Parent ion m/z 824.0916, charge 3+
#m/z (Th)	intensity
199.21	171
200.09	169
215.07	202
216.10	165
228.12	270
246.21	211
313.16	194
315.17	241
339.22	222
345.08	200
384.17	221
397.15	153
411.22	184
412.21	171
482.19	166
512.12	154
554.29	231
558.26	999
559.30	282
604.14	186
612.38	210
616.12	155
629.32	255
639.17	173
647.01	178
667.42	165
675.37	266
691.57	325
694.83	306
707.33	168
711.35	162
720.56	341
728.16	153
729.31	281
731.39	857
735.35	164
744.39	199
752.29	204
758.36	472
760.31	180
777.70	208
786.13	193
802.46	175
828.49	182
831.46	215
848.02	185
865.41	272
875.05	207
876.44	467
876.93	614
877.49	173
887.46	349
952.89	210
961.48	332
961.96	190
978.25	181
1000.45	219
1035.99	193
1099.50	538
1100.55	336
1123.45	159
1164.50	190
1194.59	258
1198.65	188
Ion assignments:
y5: 558.26
y17²⁺: 876.93
y10: 1099.50
y7: 758.36
y8: 887.46
y10 M+1: 1100.55
y19²⁺: 961.48
y5 M+1: 559.30
b3: 228.12
y6: 629.32
b4: 315.17
b5-H2O: 384.17
y9: 1000.45
y2: 246.21
y11: 1198.65
y16²⁺ or b18-H2O²⁺: 848.02
Best hit: AGVSSFGIGGTNSHVVLEEAPSQVK
Estimated probability: 0.99
Molecular formula: C107H172N30O37; Share of listed intensity explained: 35%; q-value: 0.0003; Protein match: Beta-ketoacyl synthase (Tery_3821, Q10Y09); Protein positions: 421-445; Organism: Trichodesmium erythraeum; Neutral mass: 2469.253 Da

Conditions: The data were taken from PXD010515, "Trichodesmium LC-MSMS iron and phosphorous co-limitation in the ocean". Origin (species): Trichodesmium erythraeum IMS101. Conditions of this sample: strain: IMS101. The proteins underwent trypsin digestion. Instrument | Orbitrap Fusion. Fragment m/z values are accurate only to about 0.5.